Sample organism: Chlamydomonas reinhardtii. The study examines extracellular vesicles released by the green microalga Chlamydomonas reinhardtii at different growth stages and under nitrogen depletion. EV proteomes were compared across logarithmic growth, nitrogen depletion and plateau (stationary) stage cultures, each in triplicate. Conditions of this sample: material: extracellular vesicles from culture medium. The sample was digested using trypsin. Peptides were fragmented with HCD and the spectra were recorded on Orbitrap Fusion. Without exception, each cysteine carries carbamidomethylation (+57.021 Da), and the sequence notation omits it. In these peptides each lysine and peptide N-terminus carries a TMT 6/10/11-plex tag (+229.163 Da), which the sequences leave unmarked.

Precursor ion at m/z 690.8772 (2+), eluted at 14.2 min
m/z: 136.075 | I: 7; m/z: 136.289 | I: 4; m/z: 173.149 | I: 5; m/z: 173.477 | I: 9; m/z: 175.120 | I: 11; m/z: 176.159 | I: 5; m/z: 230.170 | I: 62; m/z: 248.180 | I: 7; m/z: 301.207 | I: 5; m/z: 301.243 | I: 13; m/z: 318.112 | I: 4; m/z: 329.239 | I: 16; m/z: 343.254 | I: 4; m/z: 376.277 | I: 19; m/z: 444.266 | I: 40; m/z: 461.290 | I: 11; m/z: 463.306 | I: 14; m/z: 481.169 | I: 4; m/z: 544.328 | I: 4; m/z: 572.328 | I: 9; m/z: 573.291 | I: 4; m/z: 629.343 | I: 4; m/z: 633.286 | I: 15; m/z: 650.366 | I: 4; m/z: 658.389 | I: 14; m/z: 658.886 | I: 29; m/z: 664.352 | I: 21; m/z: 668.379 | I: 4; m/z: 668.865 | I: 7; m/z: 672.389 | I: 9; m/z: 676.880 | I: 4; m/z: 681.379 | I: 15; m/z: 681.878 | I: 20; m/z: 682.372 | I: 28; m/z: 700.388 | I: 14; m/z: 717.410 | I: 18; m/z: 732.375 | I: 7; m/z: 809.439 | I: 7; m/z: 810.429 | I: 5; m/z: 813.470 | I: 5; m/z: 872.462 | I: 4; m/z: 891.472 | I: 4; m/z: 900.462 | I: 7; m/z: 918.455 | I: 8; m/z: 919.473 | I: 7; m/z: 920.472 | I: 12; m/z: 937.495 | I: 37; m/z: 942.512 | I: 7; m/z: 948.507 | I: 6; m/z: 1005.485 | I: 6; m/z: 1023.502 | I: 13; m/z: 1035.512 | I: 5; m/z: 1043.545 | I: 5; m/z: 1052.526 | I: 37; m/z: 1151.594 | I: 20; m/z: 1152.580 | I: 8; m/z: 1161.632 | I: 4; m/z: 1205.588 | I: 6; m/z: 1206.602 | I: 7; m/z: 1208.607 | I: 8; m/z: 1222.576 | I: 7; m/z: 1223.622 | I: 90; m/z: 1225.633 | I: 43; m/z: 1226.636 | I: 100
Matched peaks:
ion	m/z
y1	376.277
y2	463.306
y3	681.379
y4	809.439
y5	937.495
y6	1052.526
b1	329.239
b2	444.266
b3	572.328
b4	700.388
b5	918.455
b6	1005.485
y3-NH3	664.352
y5-NH3	920.472
a1	301.243
a3	544.328
a4	672.389
precursor-H2O^2	681.878
precursor-NH3^2	682.372
whole tag	230.170
Best match: VDQQW[Dioxidation]SK, 0.90
Elemental formula: C55[13C]8H99N13[15N]2O19; Precursor mass error: -3.8 ppm; Bonds covered: 6 of 6; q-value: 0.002